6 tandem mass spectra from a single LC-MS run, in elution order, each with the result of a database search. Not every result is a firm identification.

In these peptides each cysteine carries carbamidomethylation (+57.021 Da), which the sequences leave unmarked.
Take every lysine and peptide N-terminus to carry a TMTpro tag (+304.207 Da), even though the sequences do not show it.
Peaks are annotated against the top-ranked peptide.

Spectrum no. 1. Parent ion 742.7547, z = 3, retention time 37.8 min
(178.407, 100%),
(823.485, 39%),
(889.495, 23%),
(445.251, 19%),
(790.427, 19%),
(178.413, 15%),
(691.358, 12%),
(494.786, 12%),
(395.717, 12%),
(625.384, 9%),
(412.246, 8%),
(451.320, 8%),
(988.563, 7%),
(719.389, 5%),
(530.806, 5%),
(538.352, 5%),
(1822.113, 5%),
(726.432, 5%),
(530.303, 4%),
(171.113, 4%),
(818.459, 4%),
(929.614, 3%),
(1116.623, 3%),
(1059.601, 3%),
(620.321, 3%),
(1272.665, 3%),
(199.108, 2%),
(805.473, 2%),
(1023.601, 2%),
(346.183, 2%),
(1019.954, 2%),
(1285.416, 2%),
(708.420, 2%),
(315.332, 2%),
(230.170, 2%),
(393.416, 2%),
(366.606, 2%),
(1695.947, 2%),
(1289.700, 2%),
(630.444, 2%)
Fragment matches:
| m/z | ion |
|---|---|
| 171.113 | VA internal |
| 199.108 | PT internal |
| 412.246 | y5^2 |
| 451.320 | y1 |
| 538.352 | y2 |
| 625.384 | y3 |
| 691.358 | b3 |
| 708.420 | y4-H2O |
| 726.432 | y4 |
| 790.427 | b4 |
| 805.473 | y5-H2O |
| 823.485 | y5 |
| 889.495 | b5 |
| 988.563 | b6 |
| 1023.601 | y7 |
| 1059.601 | b7 |
| 1116.623 | b8 |
| 1272.665 | b10-H2O |
Top hit: Q(+0.98)QEVVVAGSSLPTSSK
Assignment confidence: 65%
Also possible: QQ(+0.98)EVVVAGSSLPTSSK (35%)
Same sequence; the site is what is uncertain.

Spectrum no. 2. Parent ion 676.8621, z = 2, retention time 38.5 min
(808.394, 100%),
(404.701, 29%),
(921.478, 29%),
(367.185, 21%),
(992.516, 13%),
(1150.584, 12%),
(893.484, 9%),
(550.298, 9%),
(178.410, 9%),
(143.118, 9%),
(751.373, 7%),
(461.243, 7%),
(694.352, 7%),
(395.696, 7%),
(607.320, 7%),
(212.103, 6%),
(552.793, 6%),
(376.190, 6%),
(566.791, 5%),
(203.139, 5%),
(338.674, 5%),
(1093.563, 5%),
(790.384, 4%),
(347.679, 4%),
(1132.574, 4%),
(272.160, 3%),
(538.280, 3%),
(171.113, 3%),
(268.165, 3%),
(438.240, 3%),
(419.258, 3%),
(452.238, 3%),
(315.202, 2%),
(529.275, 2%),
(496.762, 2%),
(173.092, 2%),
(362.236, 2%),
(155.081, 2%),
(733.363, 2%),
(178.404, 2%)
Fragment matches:
| m/z | ion |
|---|---|
| 143.118 | GL-CO internal |
| 155.081 | AT-H2O internal |
| 171.113 | GL internal |
| 173.092 | AT internal |
| 203.139 | y2 |
| 272.160 | TGI internal |
| 362.236 | b1 |
| 419.258 | b2 |
| 550.298 | b3 |
| 607.320 | b4 |
| 694.352 | b5 |
| 733.363 | b6-H2O |
| 751.373 | b6 |
| 790.384 | b7-H2O |
| 808.394 | b7 |
| 893.484 | a8 |
| 921.478 | b8 |
| 992.516 | b9 |
| 1093.563 | b10 |
| 1132.574 | b11-H2O |
| 1150.584 | b11 |
Top hit: GGMGSGGLATGIA
Assignment confidence: 99%

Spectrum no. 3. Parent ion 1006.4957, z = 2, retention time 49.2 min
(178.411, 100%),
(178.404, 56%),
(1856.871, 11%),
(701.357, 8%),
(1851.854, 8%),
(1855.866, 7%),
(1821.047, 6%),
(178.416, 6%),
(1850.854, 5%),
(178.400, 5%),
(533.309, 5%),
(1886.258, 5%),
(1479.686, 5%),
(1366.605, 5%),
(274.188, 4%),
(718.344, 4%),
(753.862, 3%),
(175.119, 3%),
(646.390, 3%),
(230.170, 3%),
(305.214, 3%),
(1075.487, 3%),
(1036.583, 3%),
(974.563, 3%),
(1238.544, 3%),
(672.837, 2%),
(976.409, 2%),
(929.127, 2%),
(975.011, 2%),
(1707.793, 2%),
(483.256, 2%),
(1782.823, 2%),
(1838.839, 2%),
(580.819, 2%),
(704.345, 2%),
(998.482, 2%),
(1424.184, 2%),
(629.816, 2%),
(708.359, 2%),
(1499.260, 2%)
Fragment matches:
| m/z | ion |
|---|---|
| 175.119 | y1 |
| 274.188 | y2 |
| 305.214 | intact tag |
| 483.256 | y4-NH3 |
| 533.309 | b2 |
| 646.390 | b3 |
| 701.357 | y6 |
| 976.409 | y8 |
| 1036.583 | b6 |
| 1075.487 | y9 |
| 1238.544 | y10 |
| 1366.605 | y11 |
| 1479.686 | y12 |
Top hit: PMLQYVCDNSPEVR
Assignment confidence: 99%

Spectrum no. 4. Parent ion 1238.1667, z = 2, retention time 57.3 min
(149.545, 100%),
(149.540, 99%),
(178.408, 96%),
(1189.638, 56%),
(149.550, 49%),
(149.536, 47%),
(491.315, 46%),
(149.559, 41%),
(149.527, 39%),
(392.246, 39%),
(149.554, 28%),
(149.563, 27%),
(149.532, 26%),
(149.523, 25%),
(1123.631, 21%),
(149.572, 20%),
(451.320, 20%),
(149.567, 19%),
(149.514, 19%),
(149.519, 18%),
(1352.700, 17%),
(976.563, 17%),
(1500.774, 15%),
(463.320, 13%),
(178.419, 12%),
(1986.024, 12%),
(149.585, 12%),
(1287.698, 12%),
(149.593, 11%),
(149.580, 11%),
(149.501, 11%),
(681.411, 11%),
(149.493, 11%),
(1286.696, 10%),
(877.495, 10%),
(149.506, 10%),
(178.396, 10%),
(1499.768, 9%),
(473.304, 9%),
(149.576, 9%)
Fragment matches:
| m/z | ion |
|---|---|
| 392.246 | b1 |
| 451.320 | y1 |
| 463.320 | a2 |
| 473.304 | b2-H2O |
| 491.315 | b2 |
| 681.411 | y3 |
| 877.495 | b6 |
| 976.563 | b7 |
| 1123.631 | b8 |
| 1189.638 | y9 |
| 1286.696 | b9 |
| 1287.698 | b9 M+1 |
| 1352.700 | y10 |
| 1499.768 | y11 |
| 1500.774 | y11 M+1 |
Top hit: SVPTSTVFYPSD(-18.01)GVATEK
Assignment confidence: 25%
Also possible: SVPTSTVFYPS(-18.01)DGVATEK (15%)
Same sequence; the site is what is uncertain.

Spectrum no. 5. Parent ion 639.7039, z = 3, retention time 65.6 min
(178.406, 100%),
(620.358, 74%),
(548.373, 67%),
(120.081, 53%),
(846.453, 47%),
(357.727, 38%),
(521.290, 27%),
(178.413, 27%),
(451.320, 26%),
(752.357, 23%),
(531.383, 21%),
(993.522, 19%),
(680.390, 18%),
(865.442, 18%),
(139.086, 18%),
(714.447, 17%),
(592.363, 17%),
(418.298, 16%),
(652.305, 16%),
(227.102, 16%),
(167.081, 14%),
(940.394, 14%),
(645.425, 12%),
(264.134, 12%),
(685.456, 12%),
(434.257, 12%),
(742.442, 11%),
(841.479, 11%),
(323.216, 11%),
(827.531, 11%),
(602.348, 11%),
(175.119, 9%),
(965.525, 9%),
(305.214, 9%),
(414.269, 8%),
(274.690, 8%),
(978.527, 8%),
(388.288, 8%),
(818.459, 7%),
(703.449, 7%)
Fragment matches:
| m/z | ion |
|---|---|
| 120.081 | imm. F |
| 139.086 | S(-18.01)P-CO internal |
| 167.081 | S(-18.01)P internal |
| 227.102 | PE internal |
| 264.134 | S(-18.01)PP internal |
| 274.690 | y2^2 |
| 305.214 | intact tag |
| 323.216 | y3^2 |
| 357.727 | y4^2 |
| 414.269 | y5^2 |
| 434.257 | b1 |
| 451.320 | y1 |
| 521.290 | b2 |
| 548.373 | y2 |
| 592.363 | a3 |
| 602.348 | b3-H2O |
| 620.358 | b3 |
| 645.425 | y3 |
| 714.447 | y4 |
| 818.459 | a5 |
| 827.531 | y5 |
| 846.453 | b5 |
| 965.525 | a6 |
| 993.522 | b6 |
Top hit: ESVPEFPLS(-18.01)PPK
Assignment confidence: 90%

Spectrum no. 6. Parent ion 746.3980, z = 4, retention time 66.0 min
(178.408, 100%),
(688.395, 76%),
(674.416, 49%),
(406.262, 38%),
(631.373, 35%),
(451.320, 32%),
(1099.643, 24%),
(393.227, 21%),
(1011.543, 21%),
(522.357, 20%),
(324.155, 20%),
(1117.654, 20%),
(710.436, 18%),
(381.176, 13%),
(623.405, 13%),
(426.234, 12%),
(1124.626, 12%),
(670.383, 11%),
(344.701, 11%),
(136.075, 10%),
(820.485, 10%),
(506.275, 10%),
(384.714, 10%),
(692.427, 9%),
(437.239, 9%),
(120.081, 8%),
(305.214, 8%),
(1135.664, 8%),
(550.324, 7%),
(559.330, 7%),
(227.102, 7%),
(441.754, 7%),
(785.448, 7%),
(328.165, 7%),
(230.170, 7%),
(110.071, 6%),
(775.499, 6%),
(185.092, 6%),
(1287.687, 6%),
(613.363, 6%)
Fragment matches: none made
Top hit: none found

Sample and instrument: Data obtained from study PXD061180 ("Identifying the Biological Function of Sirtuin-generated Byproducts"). Derived from Homo sapiens. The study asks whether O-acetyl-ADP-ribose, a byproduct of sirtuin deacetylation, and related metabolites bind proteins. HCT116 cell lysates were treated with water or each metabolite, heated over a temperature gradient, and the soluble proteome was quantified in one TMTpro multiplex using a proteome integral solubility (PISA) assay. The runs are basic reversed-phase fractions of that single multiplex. Conditions of this sample: strain: HCT116; material: cell lysate; extract: soluble fraction after 48-58 °C heat gradient; multiplexed treatments: water control, O-acetyl-ADP-ribose, ADP-ribose, nicotinamide, NAD, AMP (1 mM each). Enzyme used for proteolysis: trypsin. Peptides were fragmented with HCD and the spectra were recorded on Orbitrap Fusion Lumos.